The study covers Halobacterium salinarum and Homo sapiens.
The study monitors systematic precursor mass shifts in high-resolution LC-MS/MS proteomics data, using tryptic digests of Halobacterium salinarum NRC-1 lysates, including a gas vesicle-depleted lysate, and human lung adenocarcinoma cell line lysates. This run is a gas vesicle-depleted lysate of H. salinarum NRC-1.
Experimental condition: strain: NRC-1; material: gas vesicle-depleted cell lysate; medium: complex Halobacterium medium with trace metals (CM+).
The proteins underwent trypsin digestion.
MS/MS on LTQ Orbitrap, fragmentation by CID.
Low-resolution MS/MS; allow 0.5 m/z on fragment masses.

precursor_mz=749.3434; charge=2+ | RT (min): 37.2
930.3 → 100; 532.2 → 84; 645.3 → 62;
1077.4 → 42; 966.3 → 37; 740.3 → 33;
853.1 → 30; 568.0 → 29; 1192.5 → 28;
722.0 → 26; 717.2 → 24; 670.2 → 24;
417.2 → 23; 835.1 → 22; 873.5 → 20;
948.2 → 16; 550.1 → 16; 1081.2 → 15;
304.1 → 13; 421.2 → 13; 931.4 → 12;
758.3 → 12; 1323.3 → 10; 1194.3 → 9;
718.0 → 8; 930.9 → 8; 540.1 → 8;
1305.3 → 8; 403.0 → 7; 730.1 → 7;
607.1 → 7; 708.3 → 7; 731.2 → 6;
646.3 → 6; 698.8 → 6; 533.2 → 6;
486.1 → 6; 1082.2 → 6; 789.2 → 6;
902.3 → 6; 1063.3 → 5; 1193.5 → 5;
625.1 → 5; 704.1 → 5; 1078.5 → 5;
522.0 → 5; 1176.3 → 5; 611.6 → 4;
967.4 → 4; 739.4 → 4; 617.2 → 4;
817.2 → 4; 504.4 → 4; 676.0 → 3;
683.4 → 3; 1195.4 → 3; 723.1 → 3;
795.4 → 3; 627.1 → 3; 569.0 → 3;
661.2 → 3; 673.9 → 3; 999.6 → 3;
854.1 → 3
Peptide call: TGM[+15.9949]DFGDIIDLER
Confidence in the match: 90%
Modifications: oxidation on M3 | Molecular formula: C63H100N16O24S | Calculated monoisotopic mass: 1496.6817 Da | Mass error: -6.3 ppm | Share of listed intensity explained: 83% | Cleavages seen: 12 of 12 | Observed mass: 1496.672 Da
Labelled peaks:
930.3	y8
532.2	y4
645.3	y5
1077.4	y9
966.3	b9
740.3	precursor-H2O^2+
853.1	b8
568.0	b5
1192.5	y10
722.0	b7-H2O
670.2	y11^2+
417.2	y3
835.1	b8-H2O
873.5	y7
948.2	b9-H2O
550.1	b5-H2O
1081.2	b10
304.1	y2
421.2	b4
758.3	y6
1323.3	b12
1194.3	b11
540.1	a5
403.0	b4-H2O
607.1	b6-H2O
646.3	y5 13C
698.8	y12^2+
533.2	y4 13C
1082.2	b10 13C
1063.3	b10-H2O
1193.5	y10 13C
625.1	b6
1078.5	y9 13C
1176.3	b11-H2O
967.4	b9 13C
1195.4	b11 13C
723.1	b7-H2O 13C
569.0	b5 13C
854.1	b8 13C